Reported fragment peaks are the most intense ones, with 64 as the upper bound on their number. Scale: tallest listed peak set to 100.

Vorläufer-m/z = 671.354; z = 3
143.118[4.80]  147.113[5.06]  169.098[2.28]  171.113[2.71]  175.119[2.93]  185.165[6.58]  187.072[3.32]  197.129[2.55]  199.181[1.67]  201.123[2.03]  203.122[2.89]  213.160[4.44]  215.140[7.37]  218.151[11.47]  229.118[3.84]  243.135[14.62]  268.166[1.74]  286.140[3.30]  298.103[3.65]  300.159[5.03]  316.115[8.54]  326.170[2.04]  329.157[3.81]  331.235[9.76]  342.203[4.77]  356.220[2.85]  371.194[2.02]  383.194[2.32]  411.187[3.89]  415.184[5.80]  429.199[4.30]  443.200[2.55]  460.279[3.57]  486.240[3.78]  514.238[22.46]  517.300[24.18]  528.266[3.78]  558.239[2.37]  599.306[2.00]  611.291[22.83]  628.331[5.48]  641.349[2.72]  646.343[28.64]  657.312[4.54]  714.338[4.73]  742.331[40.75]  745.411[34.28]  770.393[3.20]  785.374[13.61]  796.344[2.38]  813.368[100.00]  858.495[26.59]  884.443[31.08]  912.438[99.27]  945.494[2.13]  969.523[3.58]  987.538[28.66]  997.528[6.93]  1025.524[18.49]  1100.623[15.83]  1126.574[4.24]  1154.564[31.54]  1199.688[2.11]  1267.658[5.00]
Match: RGDNAPMAVIELVEGEIAK, probability 0.99
Modified residues: none
Chemical formula: C86H146N24O29S
Monoisotopic mass: 2011.0408 Da
Share of listed intensity explained: 94%
Backbone bonds with an ion: 16 of 18
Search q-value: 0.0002
Neutral mass: 2011.040 Da
Assigned peaks: y1 +K (147.113) | y2 +A (218.151) | y3 +I (331.235) | y4 +E (460.279) | y5 +G (517.300) | y6 +E (646.343) | y7 +V (745.411) | y8 +L (858.495) | y9 +E (987.538) | y10 +I (1100.623) | y11 +V (1199.688) | b3 +RGD (329.157) | b4 +N (443.200) | b5 +A (514.238) | b6 +P (611.291) | b7 +M (742.331) | b8 +A (813.368) | b9 +V (912.438) | b10 +I (1025.524) | b11 +E (1154.564) | b12 +L (1267.658) | y2-NH3 (201.123) | y6-H2O (628.331) | y9-H2O (969.523) | b8-NH3 (796.344) | a5 (486.240) | a7 (714.338) | a8 (785.374) | a9 (884.443) | a10 (997.528) | a11 (1126.574) | int. AV-CO (143.118) | int. AP (169.098) | int. AV (171.113) | int. VI-CO (185.165) | int. EG (187.072) | int. VI (213.160) | int. IE-CO (215.140) | int. VE (229.118) | int. IE (243.135) | int. VEG (286.140) | int. EGE-H2O (298.103) | int. EGE (316.115) | int. VIE (342.203) | int. IEL (356.220) | int. GEIA (371.194) | int. VEGE (415.184) | int. EGEI (429.199)

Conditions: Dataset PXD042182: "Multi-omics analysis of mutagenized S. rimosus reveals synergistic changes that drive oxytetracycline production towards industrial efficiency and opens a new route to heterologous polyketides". This sample is of Streptomyces rimosus subsp. rimosus origin. Proteolysis was carried out with trypsin. Spectrometer: Q Exactive HF. Fragment peaks have been charge-reduced to 1+ wherever their charge could be determined.